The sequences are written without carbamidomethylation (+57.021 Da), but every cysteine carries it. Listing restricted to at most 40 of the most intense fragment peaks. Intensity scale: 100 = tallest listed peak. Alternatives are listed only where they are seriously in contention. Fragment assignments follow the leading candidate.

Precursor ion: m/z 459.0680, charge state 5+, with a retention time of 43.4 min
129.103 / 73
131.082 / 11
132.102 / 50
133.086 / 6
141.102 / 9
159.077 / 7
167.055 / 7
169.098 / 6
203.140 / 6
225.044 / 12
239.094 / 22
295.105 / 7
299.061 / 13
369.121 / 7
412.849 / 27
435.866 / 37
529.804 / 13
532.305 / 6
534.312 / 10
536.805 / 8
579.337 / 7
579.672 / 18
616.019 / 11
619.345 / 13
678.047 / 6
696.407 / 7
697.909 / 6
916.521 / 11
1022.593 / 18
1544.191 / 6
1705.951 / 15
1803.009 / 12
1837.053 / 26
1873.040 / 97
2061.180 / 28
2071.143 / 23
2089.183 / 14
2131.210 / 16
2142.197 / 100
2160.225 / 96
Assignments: 132.102 is y1+ | 203.140 is y2+ | 697.909 is y12++ | 579.337 is y16+++ | 1837.053 is y17+ | 916.521 is b17++ | 2089.183 is b20+ | 2160.225 is b21+ | 696.407 is y7-NH3+ | 2071.143 is b20-H2O+ | 2142.197 is b21-H2O+ | 2061.180 is a20+
Hits:
1) KSAPATGGVKKPHRYRPGTVAL: good, 90%
Mods: none | Monoisotopic mass: 2290.3022 Da | Mass error: +0.6 ppm | Measured neutral mass: 2290.304 Da

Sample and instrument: The sample comes from Mus musculus. Prep note: protease digestion skipped. The mass spectrometer used for acquisition was Q Exactive.